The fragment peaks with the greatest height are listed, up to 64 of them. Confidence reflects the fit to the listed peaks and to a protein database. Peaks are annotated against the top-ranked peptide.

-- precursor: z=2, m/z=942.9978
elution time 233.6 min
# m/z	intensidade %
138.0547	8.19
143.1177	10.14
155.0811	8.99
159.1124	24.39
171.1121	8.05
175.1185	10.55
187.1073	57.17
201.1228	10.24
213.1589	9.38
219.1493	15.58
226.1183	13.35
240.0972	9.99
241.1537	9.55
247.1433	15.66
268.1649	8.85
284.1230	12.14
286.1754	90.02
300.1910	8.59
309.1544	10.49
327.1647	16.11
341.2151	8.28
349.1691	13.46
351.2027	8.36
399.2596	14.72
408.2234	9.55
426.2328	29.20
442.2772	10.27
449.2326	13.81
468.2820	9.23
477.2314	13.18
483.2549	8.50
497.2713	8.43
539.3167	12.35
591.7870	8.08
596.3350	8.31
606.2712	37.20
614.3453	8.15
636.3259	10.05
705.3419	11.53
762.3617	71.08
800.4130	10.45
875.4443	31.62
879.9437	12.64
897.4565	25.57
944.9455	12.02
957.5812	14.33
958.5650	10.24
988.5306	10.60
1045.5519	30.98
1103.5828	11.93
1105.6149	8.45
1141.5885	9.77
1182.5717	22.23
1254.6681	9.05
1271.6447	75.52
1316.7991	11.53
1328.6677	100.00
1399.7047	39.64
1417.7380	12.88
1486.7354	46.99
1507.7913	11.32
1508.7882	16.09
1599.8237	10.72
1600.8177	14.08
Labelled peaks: 349.17 y3; 477.23 y4; 606.27 y5; 705.34 y6; 762.36 y7; 875.44 y8; 988.53 y9; 1045.55 y10; 1271.64 y12; 636.33 y12 2+; 1328.67 y13; 1399.70 y14; 1486.74 y15; 1599.82 y16; 800.41 y16 2+; 187.11 b2; 286.18 b3; 399.26 b4; 614.35 b7; 268.16 b3-H2O; 468.28 b5-H2O; 539.32 b6-H2O; 596.34 b7-H2O; 1105.61 b12-H2O; 159.11 a2; 143.12 internal GL-CO; 155.08 internal GP; 171.11 internal GL; 201.12 internal LS; 213.16 internal VL; 226.12 internal AGP; 284.12 internal GPE; 300.19 internal VLS; 341.22 internal GLLG; 1600.82 y16 isotope
Hits:
#1 SVVLSAGPEGLLGVEQSDK | 0.99
Molecular formula: C81H137N21O30 | Theoretical neutral mass: 1883.9840 Da | Explained intensity: 70% | Backbone bonds with an ion: 14 of 18 | From protein: Nucleolar protein 11 (NOL11, Q9H8H0) | Observed mass: 1883.981 Da

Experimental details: Organism: Homo sapiens. The sample: strain: K562; treatment: none (nuclear proteome); extract: nuclear extract, FASP digest; method: label-free, SAX fractionation; fraction: SAX pH 11. Fragmented by HCD.